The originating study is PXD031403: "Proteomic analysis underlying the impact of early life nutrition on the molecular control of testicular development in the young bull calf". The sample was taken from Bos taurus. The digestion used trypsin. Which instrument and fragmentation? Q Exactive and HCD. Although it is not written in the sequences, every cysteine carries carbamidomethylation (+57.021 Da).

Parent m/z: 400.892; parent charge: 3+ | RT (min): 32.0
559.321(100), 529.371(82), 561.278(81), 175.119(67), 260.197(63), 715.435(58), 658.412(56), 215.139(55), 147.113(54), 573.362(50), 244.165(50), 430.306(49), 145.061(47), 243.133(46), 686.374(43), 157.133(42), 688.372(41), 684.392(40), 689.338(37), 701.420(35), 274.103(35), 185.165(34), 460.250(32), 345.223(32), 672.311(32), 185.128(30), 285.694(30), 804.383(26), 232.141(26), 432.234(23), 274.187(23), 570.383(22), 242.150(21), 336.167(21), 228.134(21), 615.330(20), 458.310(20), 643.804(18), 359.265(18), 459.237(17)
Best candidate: LAVLQEERDK
Conf.: probable
Mods: none; Molecular formula: C51H89N15O18; Protein match: Golgin B1 (GOLGB1, A0AAA9SMB5); Protein positions: 1551-1560; Observed mass: 1199.654 Da
Ions assigned:
147.113,y1
157.133,a2
185.128,b2
804.383,y6
459.237,y7^2